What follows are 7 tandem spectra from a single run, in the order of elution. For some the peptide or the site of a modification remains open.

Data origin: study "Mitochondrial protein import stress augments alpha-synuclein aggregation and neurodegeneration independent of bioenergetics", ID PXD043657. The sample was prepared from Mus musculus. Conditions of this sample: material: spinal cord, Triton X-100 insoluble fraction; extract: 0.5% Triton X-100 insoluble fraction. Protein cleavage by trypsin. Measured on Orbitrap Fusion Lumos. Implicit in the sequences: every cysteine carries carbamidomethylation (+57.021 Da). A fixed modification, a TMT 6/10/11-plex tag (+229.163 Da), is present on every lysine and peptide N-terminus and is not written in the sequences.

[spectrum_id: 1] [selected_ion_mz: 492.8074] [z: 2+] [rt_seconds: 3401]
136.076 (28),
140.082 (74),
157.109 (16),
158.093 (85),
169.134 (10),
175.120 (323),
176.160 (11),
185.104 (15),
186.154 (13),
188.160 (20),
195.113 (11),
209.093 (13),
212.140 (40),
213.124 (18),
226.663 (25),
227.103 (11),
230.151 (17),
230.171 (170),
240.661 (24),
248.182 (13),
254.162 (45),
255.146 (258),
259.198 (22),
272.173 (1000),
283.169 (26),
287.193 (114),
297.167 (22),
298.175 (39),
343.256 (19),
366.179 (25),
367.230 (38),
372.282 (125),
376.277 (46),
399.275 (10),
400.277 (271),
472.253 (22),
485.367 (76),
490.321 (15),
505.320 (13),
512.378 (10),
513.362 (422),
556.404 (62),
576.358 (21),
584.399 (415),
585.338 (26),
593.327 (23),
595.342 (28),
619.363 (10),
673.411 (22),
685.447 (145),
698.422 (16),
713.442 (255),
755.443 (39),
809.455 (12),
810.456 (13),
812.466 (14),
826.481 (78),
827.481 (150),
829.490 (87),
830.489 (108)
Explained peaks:
m/z 157.109: y1-H2O
m/z 158.093: y1-NH3
m/z 175.120: y1
m/z 209.093: int(EP-H2O)
m/z 227.103: int(EP)
m/z 230.171: intact tag
m/z 254.162: y2-H2O
m/z 255.146: y2-NH3
m/z 259.198: a1
m/z 272.173: y2
m/z 287.193: b1
m/z 372.282: a2
m/z 400.277: b2
m/z 472.253: y4
m/z 485.367: a3
m/z 513.362: b3
m/z 556.404: a4
m/z 584.399: b4
m/z 585.338: y5
m/z 685.447: a5
m/z 698.422: y6
m/z 713.442: b5
Proposed peptides:
  GLLAEPR - high, 99%
Modified residues: only the fixed ones
Intensity explained: 77%
Backbone bonds with an ion: 6 of 6
Protein's organism: Mus musculus

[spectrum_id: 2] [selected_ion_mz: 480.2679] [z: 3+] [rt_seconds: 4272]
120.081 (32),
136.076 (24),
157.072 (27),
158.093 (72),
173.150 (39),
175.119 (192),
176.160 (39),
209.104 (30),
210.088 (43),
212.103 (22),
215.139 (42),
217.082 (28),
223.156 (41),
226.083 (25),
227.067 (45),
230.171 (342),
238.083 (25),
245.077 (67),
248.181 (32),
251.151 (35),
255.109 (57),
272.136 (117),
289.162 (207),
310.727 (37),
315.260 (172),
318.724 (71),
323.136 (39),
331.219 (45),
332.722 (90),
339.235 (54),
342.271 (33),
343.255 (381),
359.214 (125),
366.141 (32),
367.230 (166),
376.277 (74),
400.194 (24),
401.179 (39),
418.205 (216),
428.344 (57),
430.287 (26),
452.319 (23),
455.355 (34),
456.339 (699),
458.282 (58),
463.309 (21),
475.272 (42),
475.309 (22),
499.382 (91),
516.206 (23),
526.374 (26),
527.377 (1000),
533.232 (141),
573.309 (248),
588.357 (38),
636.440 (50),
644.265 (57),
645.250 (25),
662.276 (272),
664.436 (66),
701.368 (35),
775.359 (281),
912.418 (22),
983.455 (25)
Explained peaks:
m/z 158.093: y1-NH3
m/z 175.119: y1
m/z 209.104: int(AH)
m/z 217.082: int(ED-CO)
m/z 223.156: int(HL-CO)
m/z 227.067: int(ED-H2O)
m/z 230.171: intact tag
m/z 245.077: int(ED)
m/z 251.151: int(HL)
m/z 272.136: y2-NH3
m/z 289.162: y2
m/z 315.260: a1
m/z 332.722: b4++
m/z 343.255: b1
m/z 400.194: y3-H2O
m/z 401.179: y3-NH3
m/z 418.205: y3
m/z 428.344: a2
m/z 456.339: b2
m/z 499.382: a3
m/z 516.206: y4-NH3
m/z 527.377: b3
m/z 533.232: y4
m/z 636.440: a4
m/z 644.265: y5-H2O
m/z 645.250: y5-NH3
m/z 662.276: y5
m/z 664.436: b4
m/z 775.359: y6
m/z 912.418: y7
m/z 983.455: y8
Proposed peptides:
  ILAHLEDENR - high, 99%
Modified residues: only the fixed ones
Intensity explained: 75%
Backbone bonds with an ion: 9 of 9
Protein's organism: Mus musculus

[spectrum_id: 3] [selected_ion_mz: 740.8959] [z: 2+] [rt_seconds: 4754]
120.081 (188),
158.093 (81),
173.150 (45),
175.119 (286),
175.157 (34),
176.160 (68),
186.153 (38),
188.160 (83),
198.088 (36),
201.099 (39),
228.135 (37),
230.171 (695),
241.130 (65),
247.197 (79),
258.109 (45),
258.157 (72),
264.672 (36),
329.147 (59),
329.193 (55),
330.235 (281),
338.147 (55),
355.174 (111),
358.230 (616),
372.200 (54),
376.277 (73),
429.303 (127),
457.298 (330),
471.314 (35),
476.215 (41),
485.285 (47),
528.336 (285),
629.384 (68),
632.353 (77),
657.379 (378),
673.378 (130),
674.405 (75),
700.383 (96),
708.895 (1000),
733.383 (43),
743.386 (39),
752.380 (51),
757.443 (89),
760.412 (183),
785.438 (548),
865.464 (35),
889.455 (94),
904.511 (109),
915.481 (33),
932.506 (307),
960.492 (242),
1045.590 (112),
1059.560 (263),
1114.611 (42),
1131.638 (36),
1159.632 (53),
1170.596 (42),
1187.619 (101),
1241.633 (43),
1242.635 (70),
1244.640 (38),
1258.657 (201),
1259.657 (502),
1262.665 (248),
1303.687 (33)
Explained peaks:
m/z 120.081: immonium F
m/z 158.093: y1-NH3
m/z 175.119: y1
m/z 230.171: intact tag
m/z 258.157: y2-CH4SO
m/z 329.147: int(AEQ)
m/z 330.235: a1
m/z 358.230: b1
m/z 372.200: y3-CH4SO
m/z 429.303: a2
m/z 457.298: b2
m/z 476.215: int(AEQF)
m/z 485.285: y4-CH4SO
m/z 528.336: b3
m/z 629.384: a4
m/z 632.353: y5-CH4SO
m/z 657.379: b4
m/z 708.895: precursor-CH4SO++
m/z 757.443: a5
m/z 760.412: y6-CH4SO
m/z 785.438: b5
m/z 889.455: y7-CH4SO
m/z 904.511: a6
m/z 915.481: b6-NH3
m/z 932.506: b6
m/z 960.492: y8-CH4SO
m/z 1045.590: b7
m/z 1059.560: y9-CH4SO
m/z 1131.638: a8
m/z 1159.632: b8
Proposed peptides:
  QVAEQFLNM(ox)R - high, 99%
Modified residues: oxidation on M9
Intensity explained: 71%
Backbone bonds with an ion: 9 of 9
Protein's organism: Mus musculus

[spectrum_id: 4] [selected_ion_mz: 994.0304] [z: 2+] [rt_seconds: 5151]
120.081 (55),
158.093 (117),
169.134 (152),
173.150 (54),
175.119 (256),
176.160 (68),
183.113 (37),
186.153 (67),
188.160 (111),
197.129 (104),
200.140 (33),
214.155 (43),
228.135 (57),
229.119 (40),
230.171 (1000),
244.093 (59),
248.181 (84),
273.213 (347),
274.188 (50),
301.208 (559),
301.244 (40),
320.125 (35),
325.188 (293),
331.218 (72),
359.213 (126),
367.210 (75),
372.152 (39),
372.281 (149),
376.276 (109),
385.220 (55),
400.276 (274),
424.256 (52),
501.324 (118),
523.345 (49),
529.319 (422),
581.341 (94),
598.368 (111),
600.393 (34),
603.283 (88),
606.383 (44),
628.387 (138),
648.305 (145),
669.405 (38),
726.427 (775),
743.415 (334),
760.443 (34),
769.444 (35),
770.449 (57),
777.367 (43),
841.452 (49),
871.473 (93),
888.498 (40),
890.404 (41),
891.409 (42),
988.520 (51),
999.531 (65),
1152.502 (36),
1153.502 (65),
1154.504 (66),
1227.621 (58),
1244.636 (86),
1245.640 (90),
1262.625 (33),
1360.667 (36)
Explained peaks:
m/z 120.081: immonium F
m/z 158.093: y1-NH3
m/z 169.134: int(PV-CO)
m/z 175.119: y1
m/z 197.129: int(PV)
m/z 200.140: int(VQ-CO)
m/z 228.135: int(VQ)
m/z 229.119: int(VE)
m/z 230.171: intact tag
m/z 244.093: int(DQ)
m/z 273.213: a1
m/z 274.188: y2
m/z 301.208: b1
m/z 320.125: int(FDG)
m/z 325.188: int(PVQ)
m/z 372.152: int(DQQ)
m/z 372.281: a2
m/z 385.220: y3-NH3
m/z 400.276: b2
m/z 424.256: int(PVQV)
m/z 529.319: b3
m/z 581.341: y5-NH3
m/z 598.368: y5
m/z 600.393: a4
m/z 628.387: b4
m/z 669.405: y6
m/z 726.427: y7
m/z 743.415: b5
m/z 841.452: y8
m/z 871.473: b6
m/z 988.520: y9
m/z 999.531: b7
m/z 1227.621: y11-NH3
m/z 1244.636: y11
m/z 1245.640: y11 isotope
Proposed peptides:
  AVEVDQQFDGAPVQVR - high, 99%
Modified residues: only the fixed ones
Intensity explained: 77%
Backbone bonds with an ion: 13 of 15
Protein's organism: Mus musculus

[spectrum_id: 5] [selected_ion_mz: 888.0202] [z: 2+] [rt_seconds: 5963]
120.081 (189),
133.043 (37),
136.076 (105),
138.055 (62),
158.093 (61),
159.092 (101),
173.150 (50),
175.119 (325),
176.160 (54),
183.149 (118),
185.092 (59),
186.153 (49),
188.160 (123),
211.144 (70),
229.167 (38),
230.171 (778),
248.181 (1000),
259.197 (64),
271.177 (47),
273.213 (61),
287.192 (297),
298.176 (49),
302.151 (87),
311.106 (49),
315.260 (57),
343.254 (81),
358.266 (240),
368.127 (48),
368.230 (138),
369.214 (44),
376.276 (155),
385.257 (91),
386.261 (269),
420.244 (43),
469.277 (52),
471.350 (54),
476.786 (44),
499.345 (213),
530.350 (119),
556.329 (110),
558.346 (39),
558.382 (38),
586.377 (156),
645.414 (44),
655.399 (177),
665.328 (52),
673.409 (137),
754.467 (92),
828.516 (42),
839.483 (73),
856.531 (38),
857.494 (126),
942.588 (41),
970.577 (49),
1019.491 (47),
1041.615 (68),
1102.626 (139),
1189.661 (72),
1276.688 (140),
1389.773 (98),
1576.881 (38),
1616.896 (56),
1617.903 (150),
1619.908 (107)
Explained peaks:
m/z 120.081: immonium F
m/z 158.093: y1-NH3
m/z 175.119: y1
m/z 183.149: int(PI-CO)
m/z 185.092: int(SP)
m/z 211.144: int(PI)
m/z 230.171: intact tag
m/z 259.197: a1
m/z 271.177: y2-NH3
m/z 287.192: b1
m/z 298.176: int(PSL)
m/z 358.266: a2
m/z 368.230: y3-NH3
m/z 369.214: int(PSLA)
m/z 385.257: y3
m/z 386.261: b2
m/z 469.277: y4-NH3
m/z 471.350: a3
m/z 499.345: b3
m/z 558.382: a4
m/z 586.377: b4
m/z 645.414: a5
m/z 655.399: b5-H2O
m/z 673.409: b5
m/z 839.483: b7-H2O
m/z 857.494: b7
m/z 942.588: a8
m/z 970.577: b8
m/z 1041.615: b9
m/z 1102.626: y10
m/z 1189.661: y11
m/z 1276.688: y12
m/z 1389.773: y13
Proposed peptides:
  GVLSSPSLAFTTPIR - high, 99%
Modified residues: only the fixed ones
Intensity explained: 59%
Backbone bonds with an ion: 10 of 14
Protein's organism: Mus musculus

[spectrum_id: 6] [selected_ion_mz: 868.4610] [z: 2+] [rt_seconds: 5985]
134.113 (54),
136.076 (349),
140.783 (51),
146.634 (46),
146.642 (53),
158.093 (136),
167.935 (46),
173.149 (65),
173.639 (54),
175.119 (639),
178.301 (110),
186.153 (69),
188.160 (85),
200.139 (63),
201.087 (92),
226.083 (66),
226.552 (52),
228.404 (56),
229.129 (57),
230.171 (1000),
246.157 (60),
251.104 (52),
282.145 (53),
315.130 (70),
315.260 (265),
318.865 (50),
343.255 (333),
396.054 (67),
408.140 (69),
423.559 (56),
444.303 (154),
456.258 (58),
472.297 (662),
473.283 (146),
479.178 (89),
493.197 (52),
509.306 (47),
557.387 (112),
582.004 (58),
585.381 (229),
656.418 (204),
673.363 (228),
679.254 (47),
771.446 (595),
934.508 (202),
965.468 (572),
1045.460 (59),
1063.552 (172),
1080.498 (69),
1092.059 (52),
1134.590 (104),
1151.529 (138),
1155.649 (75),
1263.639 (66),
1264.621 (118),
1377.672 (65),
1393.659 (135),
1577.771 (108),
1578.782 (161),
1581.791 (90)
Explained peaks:
m/z 136.076: immonium Y
m/z 158.093: y1-NH3
m/z 175.119: y1
m/z 201.087: int(EA)
m/z 229.129: y2-NH3
m/z 230.171: intact tag
m/z 246.157: y2
m/z 315.130: int(AEN)
m/z 315.260: a1
m/z 343.255: b1
m/z 408.140: int(DYE)
m/z 444.303: a2
m/z 456.258: y4-NH3
m/z 472.297: b2
m/z 473.283: y4
m/z 479.178: int(ADYE)
m/z 493.197: int(YEAE)
m/z 557.387: a3
m/z 585.381: b3
m/z 656.418: b4
m/z 673.363: y6
m/z 771.446: b5
m/z 934.508: b6
m/z 965.468: y8
m/z 1063.552: b7
m/z 1080.498: y9
m/z 1134.590: b8
m/z 1151.529: y10
m/z 1263.639: b9
m/z 1264.621: y11
m/z 1377.672: b10
m/z 1393.659: y12
Proposed peptides:
  LELADYEAENLAR - high, 99%
Modified residues: only the fixed ones
Intensity explained: 80%
Backbone bonds with an ion: 12 of 12
Protein's organism: Mus musculus

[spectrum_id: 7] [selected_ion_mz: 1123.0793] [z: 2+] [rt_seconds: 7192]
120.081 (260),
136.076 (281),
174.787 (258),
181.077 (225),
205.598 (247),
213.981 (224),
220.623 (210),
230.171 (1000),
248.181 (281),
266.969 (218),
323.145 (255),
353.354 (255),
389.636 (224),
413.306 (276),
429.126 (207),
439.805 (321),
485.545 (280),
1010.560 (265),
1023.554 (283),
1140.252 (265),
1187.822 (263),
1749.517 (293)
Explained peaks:
m/z 120.081: immonium F
m/z 230.171: intact tag
m/z 1010.560: y7
Proposed peptides:
  WM(ox)PPEAFMEGIFTSK - very low, 35%
  WMPPEAFM(ox)EGIFTSK - very low, 25%